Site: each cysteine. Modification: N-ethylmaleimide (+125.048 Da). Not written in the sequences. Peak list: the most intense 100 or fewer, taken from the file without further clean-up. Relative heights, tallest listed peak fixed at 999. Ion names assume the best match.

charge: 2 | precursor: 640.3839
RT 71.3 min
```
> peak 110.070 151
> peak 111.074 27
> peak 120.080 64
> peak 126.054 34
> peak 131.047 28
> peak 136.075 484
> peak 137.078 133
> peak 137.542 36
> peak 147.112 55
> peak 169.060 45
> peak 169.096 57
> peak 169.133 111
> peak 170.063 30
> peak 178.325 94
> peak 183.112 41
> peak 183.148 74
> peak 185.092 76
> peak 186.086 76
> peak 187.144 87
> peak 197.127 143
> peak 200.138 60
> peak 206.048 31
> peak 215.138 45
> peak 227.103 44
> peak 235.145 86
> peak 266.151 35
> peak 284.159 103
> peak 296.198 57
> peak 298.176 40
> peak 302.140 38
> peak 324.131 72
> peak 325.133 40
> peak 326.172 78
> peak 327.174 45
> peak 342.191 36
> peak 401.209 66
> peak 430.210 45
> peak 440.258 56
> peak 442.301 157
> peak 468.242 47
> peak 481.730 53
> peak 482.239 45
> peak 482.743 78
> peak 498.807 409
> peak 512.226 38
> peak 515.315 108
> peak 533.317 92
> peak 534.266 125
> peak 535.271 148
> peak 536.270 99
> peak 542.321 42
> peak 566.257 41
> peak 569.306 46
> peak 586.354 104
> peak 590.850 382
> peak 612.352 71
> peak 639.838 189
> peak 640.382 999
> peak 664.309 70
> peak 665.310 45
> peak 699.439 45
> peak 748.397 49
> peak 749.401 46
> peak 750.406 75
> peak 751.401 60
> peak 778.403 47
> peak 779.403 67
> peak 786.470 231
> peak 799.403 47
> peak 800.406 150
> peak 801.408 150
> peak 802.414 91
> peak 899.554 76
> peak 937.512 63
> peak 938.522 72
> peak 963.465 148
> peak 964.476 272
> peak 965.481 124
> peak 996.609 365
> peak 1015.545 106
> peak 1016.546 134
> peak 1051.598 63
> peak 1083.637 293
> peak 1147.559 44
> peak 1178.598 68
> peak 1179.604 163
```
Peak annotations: {"640.382": "precursor(2+)", "498.807": "y10(2+)", "590.850": "y12(2+)", "996.609": "y10", "1083.637": "y11", "786.470": "y8", "197.127": "b2", "169.133": "a2", "515.315": "y5", "586.354": "y6", "284.159": "b3", "533.317": "y11-H2O(2+)", "899.554": "y9", "147.112": "y1", "699.439": "y7", "542.321": "y11(2+)", "298.176": "int SPL", "266.151": "b3-H2O"}
Peptide: VPSPLSLAPSALK [0.99]
Precursor mass error: -1.2 ppm; Share of listed intensity explained: 39%; Bonds covered: 9 of 12; From protein: BY PROTMAP: gi|472581160|gb|EMS18909.1| nuclear pore complex protein Nup214 [Rhodosporidium toruloides NP11] gi|647402806|emb|CDR49007.1| RHTO0S22e01134g1_1 [Rhodosporidium toruloides] (FGENESH: predicted gene_15.166, A0A0K3CN15); Taxon: Rhodotorula toruloides; Stretches of unproven order: P9-L12

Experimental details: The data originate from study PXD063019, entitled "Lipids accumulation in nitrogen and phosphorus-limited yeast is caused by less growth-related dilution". Species listed for the study: Yarrowia lipolytica and Rhodotorula toruloides. The peptides come from proteins digested with trypsin. The experiment used HCD for fragmentation.